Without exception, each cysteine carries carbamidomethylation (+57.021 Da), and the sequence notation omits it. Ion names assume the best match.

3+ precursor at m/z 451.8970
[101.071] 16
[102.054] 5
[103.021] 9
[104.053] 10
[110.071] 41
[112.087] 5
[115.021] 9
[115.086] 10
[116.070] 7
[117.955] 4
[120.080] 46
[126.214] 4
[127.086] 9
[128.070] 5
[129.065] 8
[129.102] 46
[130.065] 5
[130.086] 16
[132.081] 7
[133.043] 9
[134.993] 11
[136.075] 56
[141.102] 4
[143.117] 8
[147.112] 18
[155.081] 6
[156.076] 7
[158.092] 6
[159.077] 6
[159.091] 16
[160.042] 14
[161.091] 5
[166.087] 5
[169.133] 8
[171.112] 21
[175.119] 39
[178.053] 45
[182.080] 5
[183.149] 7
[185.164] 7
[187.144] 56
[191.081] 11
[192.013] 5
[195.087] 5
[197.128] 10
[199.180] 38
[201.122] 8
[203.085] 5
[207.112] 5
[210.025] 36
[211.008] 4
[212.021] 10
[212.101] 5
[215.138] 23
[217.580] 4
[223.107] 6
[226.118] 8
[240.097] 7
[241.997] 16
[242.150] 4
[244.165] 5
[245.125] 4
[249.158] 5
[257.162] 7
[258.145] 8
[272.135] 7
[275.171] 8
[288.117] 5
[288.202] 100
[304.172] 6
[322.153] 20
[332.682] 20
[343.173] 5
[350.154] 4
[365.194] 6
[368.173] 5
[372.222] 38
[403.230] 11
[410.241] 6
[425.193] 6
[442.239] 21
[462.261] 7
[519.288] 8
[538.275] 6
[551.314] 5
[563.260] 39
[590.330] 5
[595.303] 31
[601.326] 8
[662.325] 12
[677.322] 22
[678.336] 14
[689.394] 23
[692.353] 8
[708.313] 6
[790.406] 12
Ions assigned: M immonium (104.053); H immonium (110.071); R-NH3 immonium (112.087); C(cam) immonium (133.043); y1-NH3 (158.092); y1 (175.119); y2 (288.202); internal HGIG (365.194); b3 (368.173); y3 (403.230); b4 (425.193); b5 (538.275); y4 (563.260); b6 (595.303); y5 (662.325); b7 (692.353)
Peptide candidates: {"MVHGIGPVCDLR": "99%"}
Modified residues: only the fixed ones | Precursor error: -0.1 ppm | Matched intensity: 25% | Bond coverage: 9 of 11 | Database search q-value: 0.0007 | From protein: SEC23-interacting protein (Sec23ip, Q6NZC7) | Protein's organism: Mus musculus | Observed mass: 1352.669 Da | Cleavage: one end was not made by the enzyme

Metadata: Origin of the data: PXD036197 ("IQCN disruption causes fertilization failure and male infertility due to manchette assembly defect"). Source species: Mus musculus. Sample details: strain: C57BL/6J; material: testis; time: 8 weeks of age; extract: calmodulin immunoprecipitation eluate. Protein digestion was performed with trypsin. Data were collected on Q Exactive HF. The software merged each recognised isotope cluster into one peak at charge 1.